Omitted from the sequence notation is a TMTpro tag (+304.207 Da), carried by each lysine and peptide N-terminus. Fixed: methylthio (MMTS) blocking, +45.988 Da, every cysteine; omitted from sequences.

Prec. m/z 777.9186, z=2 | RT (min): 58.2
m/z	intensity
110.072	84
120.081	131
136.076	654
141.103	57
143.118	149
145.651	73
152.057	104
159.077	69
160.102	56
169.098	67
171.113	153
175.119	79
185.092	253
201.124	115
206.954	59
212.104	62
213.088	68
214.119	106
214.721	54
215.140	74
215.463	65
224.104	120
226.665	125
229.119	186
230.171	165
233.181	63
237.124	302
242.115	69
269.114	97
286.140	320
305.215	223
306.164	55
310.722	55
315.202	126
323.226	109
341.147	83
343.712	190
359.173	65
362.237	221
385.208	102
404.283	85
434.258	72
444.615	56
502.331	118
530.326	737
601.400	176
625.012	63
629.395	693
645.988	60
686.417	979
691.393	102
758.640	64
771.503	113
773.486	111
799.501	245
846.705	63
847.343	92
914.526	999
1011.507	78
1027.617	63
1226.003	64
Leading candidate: GPAVGIDLGTTYS - firm, 99%
Elemental formula: C63[13C]7H112N14[15N]2O23 | Mass error: -2.3 ppm | Explained intensity: 64% | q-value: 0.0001 | Protein match: Heat shock cognate 71 kDa protein (HSPA8, P11142) | Residues: 4-16 | Organism: Homo sapiens
Explained peaks: 269.11 [y2+], 362.24 [b1+], 530.33 [b3+], 629.40 [b4+], 686.42 [b5+], 799.50 [b6+], 914.53 [b7+], 1027.62 [b8+], 502.33 [a3+], 601.40 [a4+], 771.50 [a6+], 141.10 [internal PA-CO], 143.12 [internal AV-CO], 159.08 [internal GT], 169.10 [internal PA], 171.11 [internal AV], 201.12 [internal ID-CO], 229.12 [internal ID], 286.14 [internal GID], 385.21 [internal VGID], 136.08 [immonium Y], 305.22 [whole tag]

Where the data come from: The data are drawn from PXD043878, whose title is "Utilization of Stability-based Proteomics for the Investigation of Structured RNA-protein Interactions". Organism(s): Homo sapiens. Conditions of this sample: strain: LNCaP; material: nuclear lysate. Peptides were produced with trypsin as the protease. MS2 spectra: HCD, acquired on Orbitrap Exploris 480.